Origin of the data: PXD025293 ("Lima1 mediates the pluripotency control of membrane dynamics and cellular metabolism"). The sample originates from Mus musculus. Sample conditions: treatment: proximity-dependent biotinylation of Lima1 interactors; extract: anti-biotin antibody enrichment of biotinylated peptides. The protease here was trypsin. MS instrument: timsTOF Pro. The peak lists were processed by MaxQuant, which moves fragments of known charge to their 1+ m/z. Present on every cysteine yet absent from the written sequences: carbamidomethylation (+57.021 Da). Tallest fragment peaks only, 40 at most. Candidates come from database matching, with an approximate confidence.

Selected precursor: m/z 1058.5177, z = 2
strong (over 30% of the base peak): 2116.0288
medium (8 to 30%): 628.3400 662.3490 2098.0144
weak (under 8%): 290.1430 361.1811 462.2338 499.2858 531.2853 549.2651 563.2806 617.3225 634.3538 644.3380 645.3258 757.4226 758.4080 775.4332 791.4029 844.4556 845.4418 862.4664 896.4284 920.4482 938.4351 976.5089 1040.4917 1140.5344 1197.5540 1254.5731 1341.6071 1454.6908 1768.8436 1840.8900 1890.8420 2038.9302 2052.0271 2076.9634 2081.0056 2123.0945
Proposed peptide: LYANTVLSGGTTM(ox)YPGIADR (possible, 50%); alternatively LYANTVLSGGTTM(ox)YPGLADR (possible, 50%)
Leucine and isoleucine cannot be told apart here.
Assigned peaks (top candidate): 290.1430 (y2), 361.1811 (y3), 462.2338 (b4), 531.2853 (y5), 563.2806 (b5), 628.3400 (y6), 634.3538 (a6), 644.3380 (b6-H2O), 645.3258 (b6-NH3), 662.3490 (b6), 757.4226 (b7-H2O), 758.4080 (b7-NH3), 775.4332 (b7), 791.4029 (y7), 844.4556 (b8-H2O), 845.4418 (b8-NH3), 862.4664 (b8), 920.4482 (y18++), 938.4351 (y8), 976.5089 (b10), 1140.5344 (y10), 1197.5540 (y11), 1254.5731 (y12), 1341.6071 (y13), 1454.6908 (y14), 1768.8436 (y17), 2116.0288 (prec)